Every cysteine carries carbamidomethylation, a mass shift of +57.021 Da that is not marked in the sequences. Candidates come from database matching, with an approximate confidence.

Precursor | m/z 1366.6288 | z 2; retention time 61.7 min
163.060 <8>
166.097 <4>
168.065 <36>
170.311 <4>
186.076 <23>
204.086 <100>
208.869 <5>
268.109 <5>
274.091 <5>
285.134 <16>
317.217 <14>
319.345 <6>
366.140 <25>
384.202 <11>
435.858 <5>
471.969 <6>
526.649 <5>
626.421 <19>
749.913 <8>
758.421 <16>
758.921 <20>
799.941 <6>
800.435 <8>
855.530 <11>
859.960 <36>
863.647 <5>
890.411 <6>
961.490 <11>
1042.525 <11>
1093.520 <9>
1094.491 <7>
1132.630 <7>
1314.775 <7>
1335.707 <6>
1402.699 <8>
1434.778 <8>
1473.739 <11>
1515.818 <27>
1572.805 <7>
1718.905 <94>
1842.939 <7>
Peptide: FHVN[+1216.4229]YTQPLVAVK
Posterior probability: 0.90
Runners-up: n/a
Calculated mass: 2731.2474 Da
Cleavages seen: 5 of 12
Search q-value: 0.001
Source protein: Sodium/potassium-transporting ATPase subunit beta-2 (ATP1B2, P14415)
Residues: 235-247
Protein's organism: Homo sapiens
Observed mass: 2731.243 Da
Fragment assignments:
163.060 <8> [n/a]
166.097 <4> [n/a]
168.065 <36> [HexNAc-2H2O]
170.311 <4> [n/a]
186.076 <23> [HexNAc-H2O]
204.086 <100> [HexNAc]
208.869 <5> [n/a]
268.109 <5> [n/a]
274.091 <5> [n/a]
285.134 <16> [b2]
317.217 <14> [y3]
319.345 <6> [n/a]
366.140 <25> [HexHexNAc]
384.202 <11> [b3]
435.858 <5> [n/a]
471.969 <6> [n/a]
526.649 <5> [n/a]
626.421 <19> [y6]
749.913 <8> [n/a]
758.421 <16> [Y0^2+]
758.921 <20> [Y0^2+ iso1]
799.941 <6> [n/a]
800.435 <8> [n/a]
855.530 <11> [y8]
859.960 <36> [Y1^2+]
863.647 <5> [n/a]
890.411 <6> [b7]
961.490 <11> [Y2^2+]
1042.525 <11> [Y3^2+]
1093.520 <9> [n/a]
1094.491 <7> [n/a]
1132.630 <7> [y10]
1314.775 <7> [n/a]
1335.707 <6> [n/a]
1402.699 <8> [n/a]
1434.778 <8> [n/a]
1473.739 <11> [n/a]
1515.818 <27> [Y0]
1572.805 <7> [n/a]
1718.905 <94> [Y1]
1842.939 <7> [n/a]

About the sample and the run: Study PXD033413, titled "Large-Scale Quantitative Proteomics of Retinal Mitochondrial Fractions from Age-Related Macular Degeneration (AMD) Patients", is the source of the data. The sample material stems from Homo sapiens. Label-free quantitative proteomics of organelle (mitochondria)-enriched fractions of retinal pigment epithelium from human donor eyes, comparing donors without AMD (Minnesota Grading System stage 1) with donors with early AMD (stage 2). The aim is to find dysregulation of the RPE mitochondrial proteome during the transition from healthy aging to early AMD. Sample details: material: retinal pigment epithelium, organelle-enriched fraction; clinical group: early AMD (Minnesota Grading System stage 2). Proteolysis: trypsin. Data acquired on Orbitrap Fusion Lumos.